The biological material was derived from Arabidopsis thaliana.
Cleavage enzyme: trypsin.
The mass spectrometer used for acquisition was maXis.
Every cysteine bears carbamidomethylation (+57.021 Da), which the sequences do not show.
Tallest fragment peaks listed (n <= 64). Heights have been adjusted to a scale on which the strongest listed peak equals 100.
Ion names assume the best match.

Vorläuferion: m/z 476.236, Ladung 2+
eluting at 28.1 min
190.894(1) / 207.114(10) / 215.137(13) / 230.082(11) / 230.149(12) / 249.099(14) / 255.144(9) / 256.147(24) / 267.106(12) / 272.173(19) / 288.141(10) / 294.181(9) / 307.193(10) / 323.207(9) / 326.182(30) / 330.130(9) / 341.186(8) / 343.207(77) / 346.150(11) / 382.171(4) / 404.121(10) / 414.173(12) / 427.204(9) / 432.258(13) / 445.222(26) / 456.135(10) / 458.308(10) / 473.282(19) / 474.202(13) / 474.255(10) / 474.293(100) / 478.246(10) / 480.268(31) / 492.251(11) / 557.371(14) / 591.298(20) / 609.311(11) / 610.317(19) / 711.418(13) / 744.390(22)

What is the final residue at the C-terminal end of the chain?
R = arginine.

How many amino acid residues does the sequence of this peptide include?
The peptide is 9 residues long.

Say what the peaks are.
343.207 = y3, 480.268 = y4, 609.311 = y5, 230.082 = b3, 326.182 = y3-NH3, 591.298 = y5-H2O

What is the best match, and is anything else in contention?
GGDLEHPAR, probability 98%